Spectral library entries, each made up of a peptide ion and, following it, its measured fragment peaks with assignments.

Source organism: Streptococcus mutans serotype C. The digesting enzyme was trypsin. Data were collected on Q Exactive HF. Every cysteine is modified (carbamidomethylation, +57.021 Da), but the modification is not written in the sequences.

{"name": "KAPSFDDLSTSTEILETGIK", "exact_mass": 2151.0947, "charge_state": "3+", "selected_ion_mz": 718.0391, "mz": [1379.630,1278.679,1242.656,1191.648,1131.536,1090.598,1062.508,1054.575,1044.501,1003.568,961.461,943.451,902.519,884.515,874.430,846.432,773.476,761.346,744.319,675.299,660.392,647.311,646.319,562.213,547.308,544.203,529.299,516.212,514.291,447.188,418.265,344.183,317.218,260.197,243.133,231.097,200.139,189.087,171.076,161.092], "I": [14,10,14,12,9,32,12,11,10,43,25,25,55,9,36,8,90,70,9,16,100,8,9,40,50,7,13,8,8,18,60,7,22,8,11,15,13,8,20,8], "ann": ["b13","y12","","y11","b11-H2O","y10","b10","","b10-H2O","y9","b9","b9-H2O","y8","y8-H2O","b8","a8","y7","b7","b7-NH3","int PSFDDL","y6","","b6","int PSFDD","y5","","y5-H2O","","","int PSFD","y4","int TEI","y3","y2","int EI","int TE","b2","int ST","int ST-H2O","int ST-CO"]}
Estimated probability: 99%